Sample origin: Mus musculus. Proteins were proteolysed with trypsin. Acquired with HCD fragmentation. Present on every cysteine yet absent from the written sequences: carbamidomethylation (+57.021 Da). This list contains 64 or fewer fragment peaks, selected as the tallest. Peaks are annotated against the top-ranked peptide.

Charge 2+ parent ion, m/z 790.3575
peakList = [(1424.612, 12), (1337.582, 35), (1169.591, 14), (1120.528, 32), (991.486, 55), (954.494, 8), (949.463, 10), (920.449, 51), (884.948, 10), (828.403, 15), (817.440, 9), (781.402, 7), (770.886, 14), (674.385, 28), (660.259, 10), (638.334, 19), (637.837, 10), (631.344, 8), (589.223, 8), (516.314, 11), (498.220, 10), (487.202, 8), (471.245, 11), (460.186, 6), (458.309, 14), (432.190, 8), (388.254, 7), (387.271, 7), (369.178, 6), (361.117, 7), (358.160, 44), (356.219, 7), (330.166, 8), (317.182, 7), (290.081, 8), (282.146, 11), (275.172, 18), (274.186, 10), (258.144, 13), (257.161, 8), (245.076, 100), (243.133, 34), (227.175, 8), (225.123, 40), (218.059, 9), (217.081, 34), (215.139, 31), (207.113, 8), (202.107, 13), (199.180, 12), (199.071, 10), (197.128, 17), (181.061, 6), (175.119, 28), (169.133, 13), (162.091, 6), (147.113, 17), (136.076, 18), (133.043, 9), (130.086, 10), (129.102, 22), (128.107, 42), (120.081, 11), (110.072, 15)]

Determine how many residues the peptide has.
The peptide has 14 residues.

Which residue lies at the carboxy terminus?
Arginine, written R.

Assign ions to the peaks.
y1 175.12, y2 274.19, y3 387.27, y4 458.31, y6 674.39, y8 920.45, y9 991.49, y10 1120.53, y12 1337.58, y13 1424.61, b2 243.13, b4 460.19, b5 589.22, b6 660.26, y2-NH3 257.16, b2-H2O 225.12, b3-H2O 282.15, a1 128.11, a2 215.14, a4 432.19, internal SE-H2O 199.07, internal SE 217.08, internal GC 218.06, internal CE 290.08, internal CEA 361.12, imm. C(cam) 133.04

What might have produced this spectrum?
#1 [Acetyl]-LSGCEAMDSEALVR	0.85

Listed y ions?
y1, y2, y3, y4, y6, y8, y9, y10, y12 and y13.